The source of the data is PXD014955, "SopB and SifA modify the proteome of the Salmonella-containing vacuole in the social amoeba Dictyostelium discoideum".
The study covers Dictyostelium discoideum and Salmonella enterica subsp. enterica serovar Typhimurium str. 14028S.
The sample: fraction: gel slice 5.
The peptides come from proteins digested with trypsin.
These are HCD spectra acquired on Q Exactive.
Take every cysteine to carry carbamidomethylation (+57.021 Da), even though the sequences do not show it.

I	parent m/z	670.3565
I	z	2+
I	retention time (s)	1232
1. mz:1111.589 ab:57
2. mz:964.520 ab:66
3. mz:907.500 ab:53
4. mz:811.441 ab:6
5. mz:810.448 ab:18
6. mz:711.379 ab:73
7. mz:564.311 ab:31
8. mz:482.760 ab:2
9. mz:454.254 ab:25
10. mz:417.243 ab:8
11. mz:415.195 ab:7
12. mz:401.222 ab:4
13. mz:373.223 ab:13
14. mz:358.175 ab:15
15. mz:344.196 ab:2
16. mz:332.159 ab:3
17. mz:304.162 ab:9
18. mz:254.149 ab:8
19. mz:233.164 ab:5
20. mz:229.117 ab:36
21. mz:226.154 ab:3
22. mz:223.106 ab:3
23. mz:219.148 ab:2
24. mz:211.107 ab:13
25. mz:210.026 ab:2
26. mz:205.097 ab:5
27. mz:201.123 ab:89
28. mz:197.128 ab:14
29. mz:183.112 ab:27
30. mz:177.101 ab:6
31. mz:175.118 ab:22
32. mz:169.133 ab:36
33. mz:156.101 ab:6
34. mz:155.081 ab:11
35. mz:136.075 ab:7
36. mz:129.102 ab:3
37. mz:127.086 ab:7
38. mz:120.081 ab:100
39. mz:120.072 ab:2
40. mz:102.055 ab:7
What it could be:
#1 EVFGPVFFIER - confident
Modifications: none
Molecular formula: C66H94N14O16
Monoisotopic mass: 1338.6972 Da
Precursor error: +0.9 ppm
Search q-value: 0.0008
Protein: NADP-dependent glyceraldehyde-3-phosphate dehydrogenase (DDB_G0270028, Q55CJ9)
Organism: Dictyostelium discoideum
Peak labels: {"y1": 175.118, "y2": 304.162, "y3": 417.243, "y4": 564.311, "y5": 711.379, "y6": 810.448, "y7": 907.500, "y7++": 454.254, "y8": 964.520, "y8++": 482.760, "y9": 1111.589, "b2": 229.117, "b2-H2O": 211.107, "b3-H2O": 358.175, "b4-H2O": 415.195, "a1": 102.055, "a2": 201.123, "int GP-CO": 127.086, "int GP": 155.081, "int PV-CO": 169.133, "int FG-CO": 177.101, "int PV": 197.128, "int FG": 205.097, "int GPV": 254.149, "int PVF": 344.196, "immonium F": 120.081}